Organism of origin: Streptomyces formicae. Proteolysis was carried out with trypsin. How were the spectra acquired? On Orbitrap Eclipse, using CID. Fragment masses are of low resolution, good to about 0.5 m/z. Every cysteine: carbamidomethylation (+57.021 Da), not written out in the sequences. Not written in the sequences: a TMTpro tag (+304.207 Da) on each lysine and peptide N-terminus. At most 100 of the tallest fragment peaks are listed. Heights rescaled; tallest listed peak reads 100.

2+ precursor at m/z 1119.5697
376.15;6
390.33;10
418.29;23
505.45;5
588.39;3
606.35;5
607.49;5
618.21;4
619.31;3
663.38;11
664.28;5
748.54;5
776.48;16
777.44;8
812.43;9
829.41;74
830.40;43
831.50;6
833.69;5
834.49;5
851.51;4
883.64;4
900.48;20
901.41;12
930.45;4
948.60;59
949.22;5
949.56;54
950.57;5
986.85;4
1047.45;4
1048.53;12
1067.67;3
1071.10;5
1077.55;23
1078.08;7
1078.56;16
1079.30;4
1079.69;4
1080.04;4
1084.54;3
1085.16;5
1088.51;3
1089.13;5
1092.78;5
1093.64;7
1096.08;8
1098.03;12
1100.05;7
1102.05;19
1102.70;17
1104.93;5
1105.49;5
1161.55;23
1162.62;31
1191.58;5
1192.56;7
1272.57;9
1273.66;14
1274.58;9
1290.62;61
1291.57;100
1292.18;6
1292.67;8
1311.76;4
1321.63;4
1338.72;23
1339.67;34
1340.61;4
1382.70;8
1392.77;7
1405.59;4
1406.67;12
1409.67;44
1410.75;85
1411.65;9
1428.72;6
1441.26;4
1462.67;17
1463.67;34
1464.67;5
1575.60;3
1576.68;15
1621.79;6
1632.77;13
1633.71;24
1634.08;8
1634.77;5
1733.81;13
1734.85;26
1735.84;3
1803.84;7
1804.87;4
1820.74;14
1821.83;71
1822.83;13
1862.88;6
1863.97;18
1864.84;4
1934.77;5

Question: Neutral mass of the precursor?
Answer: Result 2237.125 Da; calc: (m/z − 1.00728) × 2.

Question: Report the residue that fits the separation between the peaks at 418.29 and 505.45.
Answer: The match is serine (S): gap 87.16, residue mass 87.03.

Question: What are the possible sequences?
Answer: LSTGLGDEGGFAPNLESNR - firm, 99%

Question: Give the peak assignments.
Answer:
* 376.15 = y3
* 390.33 = a1
* 418.29 = b1
* 505.45 = b2
* 588.39 = b3-H2O
* 606.35 = b3
* 618.21 = y5
* 663.38 = b4
* 664.28 = b4 iso1
* 748.54 = a5
* 776.48 = b5
* 777.44 = b5 iso1
* 812.43 = y7-NH3
* 829.41 = y7
* 830.40 = y7 iso1
* 900.48 = y8
* 901.41 = y8 iso1
* 930.45 = b7-H2O
* 948.60 = b7
* 1047.45 = y9
* 1077.55 = b8
* 1161.55 = y11
* 1191.58 = b10
* 1272.57 = y12-H2O
* 1273.66 = y12-NH3
* 1274.58 = y12-NH3 iso1
* 1290.62 = y12
* 1338.72 = b11
* 1405.59 = y13
* 1409.67 = b12
* 1462.67 = y14
* 1632.77 = y16
* 1733.81 = y17
* 1803.84 = y18-NH3
* 1804.87 = y18-NH3 iso1
* 1820.74 = y18
* 1862.88 = b16